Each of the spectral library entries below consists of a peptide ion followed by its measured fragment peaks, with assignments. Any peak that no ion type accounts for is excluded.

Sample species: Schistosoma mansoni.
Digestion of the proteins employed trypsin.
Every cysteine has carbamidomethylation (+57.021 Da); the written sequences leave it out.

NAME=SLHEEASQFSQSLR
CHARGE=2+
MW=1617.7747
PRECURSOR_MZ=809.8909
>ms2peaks
[120.081,183] immonium F
[173.128,160] a2
[175.119,433] y1
[201.124,132] b2
[216.098,75] internal SQ
[239.114,129] internal HE-CO
[249.098,84] internal HE-H2O
[251.149,75] internal LH
[267.109,291] internal HE
[288.203,175] y2
[320.171,240] b3-H2O
[338.182,403] b3
[375.235,62] y3
[467.230,171] b4
[590.326,104] y5
[596.266,97] b5
[737.396,140] y6
[865.461,92] y7
[952.483,469] y8
[1023.522,554] y9
[1134.554,88] y10-H2O
[1152.560,860] y10
[1263.601,204] y11-H2O
[1281.605,999] y11
[1418.669,505] y12
END
Match confidence: firm

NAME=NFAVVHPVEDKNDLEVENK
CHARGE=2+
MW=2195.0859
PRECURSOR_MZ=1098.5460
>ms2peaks
[197.128,97] internal PV
[201.123,277] internal VE-CO
[229.118,198] internal VE
[234.122,291] a2
[237.133,79] internal VH
[244.129,128] y2-NH3
[261.155,341] y2
[262.118,653] b2
[333.155,999] b3
[372.189,65] y3-H2O
[432.224,637] b4
[441.200,96] internal PVED
[489.265,105] y4
[531.294,144] b5
[569.291,112] internal PVEDK
[618.309,70] y5
[668.355,85] b6
[1528.744,782] y13
END
Match confidence: firm

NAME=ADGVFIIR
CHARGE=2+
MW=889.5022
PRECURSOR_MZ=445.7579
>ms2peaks
[72.081,498] immonium V
[86.097,999] immonium L/I
[88.039,55] immonium D
[112.087,45] immonium R-NH3
[120.081,500] immonium F
[159.076,162] a2
[175.118,425] y1
[187.071,242] b2
[199.180,50] internal II-CO
[227.175,27] internal II
[233.164,136] internal FI-CO
[244.092,217] b3
[261.159,92] internal FI
[271.176,155] y2-NH3
[272.122,29] internal DGV
[288.202,124] y2
[304.165,77] internal GVF
[401.286,141] y3
[531.328,35] y4-NH3
[548.355,689] y4
[704.444,220] y6
[819.477,34] y7
END
Match confidence: firm